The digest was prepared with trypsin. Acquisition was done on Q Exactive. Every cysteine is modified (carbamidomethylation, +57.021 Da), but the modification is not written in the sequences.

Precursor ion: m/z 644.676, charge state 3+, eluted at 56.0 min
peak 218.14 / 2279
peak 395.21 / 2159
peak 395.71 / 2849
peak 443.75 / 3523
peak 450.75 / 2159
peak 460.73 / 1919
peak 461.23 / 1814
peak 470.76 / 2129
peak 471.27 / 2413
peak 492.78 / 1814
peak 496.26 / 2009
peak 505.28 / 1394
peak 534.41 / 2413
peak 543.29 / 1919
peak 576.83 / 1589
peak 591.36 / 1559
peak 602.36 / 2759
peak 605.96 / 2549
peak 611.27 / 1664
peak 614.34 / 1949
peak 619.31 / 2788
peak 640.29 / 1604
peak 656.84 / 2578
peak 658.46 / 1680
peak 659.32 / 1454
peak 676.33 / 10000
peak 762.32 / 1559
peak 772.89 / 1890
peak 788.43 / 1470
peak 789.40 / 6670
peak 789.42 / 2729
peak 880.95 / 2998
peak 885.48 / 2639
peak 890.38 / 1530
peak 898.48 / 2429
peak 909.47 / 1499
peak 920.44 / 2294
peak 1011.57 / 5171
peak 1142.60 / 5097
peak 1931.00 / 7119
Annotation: 395.21 (y7 2+) | 395.71 (y7 2+ isotope) | 460.73 (y8 2+) | 470.76 (b9 2+) | 619.31 (y5) | 656.84 (b13 2+) | 676.33 (y6) | 789.42 (y7) | 880.95 (y16 2+) | 909.47 (y17 2+) | 920.44 (y8) | 1011.57 (b10) | 1142.60 (b11) | 1931.00 (precursor)
ID: LGSELRGQVAMLGDELSR isolated at M+1
Confidence in the match: good
Modified residues: none | Theoretical neutral mass: 1929.9942 Da | Share of listed intensity explained: 48% | Protein: Uncharacterized protein (CHLRE_18g749797v5, A0A2K3CNK3) | Organism: Chlamydomonas reinhardtii | Observed mass: 1931.006 Da (M+1 peak)